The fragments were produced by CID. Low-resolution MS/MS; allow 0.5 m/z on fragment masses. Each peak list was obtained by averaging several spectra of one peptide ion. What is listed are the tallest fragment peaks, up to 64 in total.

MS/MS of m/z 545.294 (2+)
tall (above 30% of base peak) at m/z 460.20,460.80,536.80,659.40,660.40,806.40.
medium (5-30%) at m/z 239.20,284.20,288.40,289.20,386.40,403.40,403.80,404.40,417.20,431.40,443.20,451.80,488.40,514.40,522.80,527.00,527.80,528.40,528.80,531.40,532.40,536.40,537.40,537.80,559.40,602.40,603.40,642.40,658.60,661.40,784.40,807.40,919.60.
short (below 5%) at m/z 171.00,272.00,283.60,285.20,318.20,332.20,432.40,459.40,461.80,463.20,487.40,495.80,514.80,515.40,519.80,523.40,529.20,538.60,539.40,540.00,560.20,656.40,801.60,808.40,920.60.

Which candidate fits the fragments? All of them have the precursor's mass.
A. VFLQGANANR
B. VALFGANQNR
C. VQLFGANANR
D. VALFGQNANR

VALFGANQNR, choice B.

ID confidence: 99%
Peaks accounted for: {"y2": 289.20, "y3": 417.20, "y4": 531.40, "y5": 602.40, "y6": 659.40, "y7": 806.40, "y7^2": 403.80, "y8": 919.60, "y8^2": 460.20, "b3": 284.20, "b4": 431.40, "b5": 488.40, "b6": 559.40, "b8": 801.60, "y4-NH3": 514.40, "y6-NH3": 642.40, "b7-NH3": 656.40, "b8-NH3": 784.40, "a4": 403.40, "p-H2O^2": 536.40, "b4 M+1": 432.40, "y4 M+1": 532.40, "y5 M+1": 603.40, "y6 M+1": 660.40, "y7 M+1": 807.40, "y8 M+1": 920.60}